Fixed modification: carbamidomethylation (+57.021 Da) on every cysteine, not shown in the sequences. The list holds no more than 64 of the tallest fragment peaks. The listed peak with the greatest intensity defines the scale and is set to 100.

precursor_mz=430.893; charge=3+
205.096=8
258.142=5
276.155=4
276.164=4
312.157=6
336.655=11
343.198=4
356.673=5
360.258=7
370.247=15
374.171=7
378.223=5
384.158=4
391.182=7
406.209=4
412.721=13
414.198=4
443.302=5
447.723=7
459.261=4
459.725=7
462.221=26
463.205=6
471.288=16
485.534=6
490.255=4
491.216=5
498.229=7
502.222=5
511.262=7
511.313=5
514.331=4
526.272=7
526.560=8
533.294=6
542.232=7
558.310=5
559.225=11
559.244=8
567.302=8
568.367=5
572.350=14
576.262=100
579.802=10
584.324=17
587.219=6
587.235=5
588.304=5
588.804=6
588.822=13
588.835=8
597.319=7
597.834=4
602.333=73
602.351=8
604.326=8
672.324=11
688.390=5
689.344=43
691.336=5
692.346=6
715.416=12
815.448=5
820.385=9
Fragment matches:
ion	m/z
y2 +EK	276.155
y3 +D	391.182
y4 +A	462.221
y5 +N	576.262
y6 +L	689.344
y7 +M	820.385
b3 +KQI	370.247
b4 +T	471.288
b5 +M	602.333
b6 +L	715.416
y2-H2O	258.142
y6-NH3	672.324
b5-H2O	584.324
internal QIT	343.198
internal LNAD	414.198
internal ITML	459.261
Suggested sequence: KQITMLNADEK (firm, 99%)
Monoisotopic mass: 1289.6649 Da | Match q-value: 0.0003 | Source protein: Uncharacterized protein (NEF87_002732, A0ABY6HVR2) | Order taken from the database: K1-I3, E10-K11

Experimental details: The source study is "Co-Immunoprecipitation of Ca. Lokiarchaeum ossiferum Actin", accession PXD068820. The sample is from Candidatus Lokiarchaeum ossiferum. Sample conditions: material: formaldehyde-crosslinked cell lysate; treatment: anti-Lokiactin antibody pull-down; extract: immunoprecipitation, on-bead digest. Enzymatic digestion was performed using trypsin. Instrument for these spectra: timsTOF HT.